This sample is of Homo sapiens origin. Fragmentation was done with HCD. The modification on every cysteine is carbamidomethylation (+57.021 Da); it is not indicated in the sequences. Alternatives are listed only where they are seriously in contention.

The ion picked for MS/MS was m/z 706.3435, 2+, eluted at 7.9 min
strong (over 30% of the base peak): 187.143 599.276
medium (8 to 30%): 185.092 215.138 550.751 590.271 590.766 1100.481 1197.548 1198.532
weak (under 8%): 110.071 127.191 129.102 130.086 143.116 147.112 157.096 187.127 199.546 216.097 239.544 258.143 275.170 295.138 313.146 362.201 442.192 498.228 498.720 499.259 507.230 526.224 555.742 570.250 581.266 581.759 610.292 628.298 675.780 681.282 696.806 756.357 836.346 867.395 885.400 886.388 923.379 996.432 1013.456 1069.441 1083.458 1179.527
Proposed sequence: TIPSQEQEHSQK, probability 99%
Calculated mass: 1410.6739 Da
Matched intensity: 89%
Cleavages seen: 10 of 11
Source protein: Semenogelin-1 (SEMG1, P04279)
Organism: Homo sapiens
Order not fixed by the main ion series: T1-I2
Fragment ions: 110.07 = imm H; 129.10 = y1-H2O; 130.09 = y1-NH3; 147.11 = y1; 157.10 = int. PS-CO; 185.09 = int. PS; 187.14 = a2; 215.14 = b2; 216.10 = int. SQ; 258.14 = y2-NH3; 275.17 = y2; 295.14 = int. PSQ-H2O; 313.15 = int. PSQ; 362.20 = y3; 442.19 = int. PSQE; 498.23 = y8-H2O²⁺; 498.72 = y8-NH3²⁺; 499.26 = y4; 507.23 = y8²⁺; 550.75 = y9²⁺; 570.25 = int. PSQEQ; 590.27 = y10-H2O²⁺; 590.77 = y10-NH3²⁺; 599.28 = y10²⁺; 610.29 = y5-H2O; 628.30 = y5; 756.36 = y6; 867.40 = y7-H2O; 885.40 = y7; 996.43 = y8-NH3; 1013.46 = y8; 1083.46 = y9-NH3; 1100.48 = y9; 1179.53 = y10-H2O; 1197.55 = y10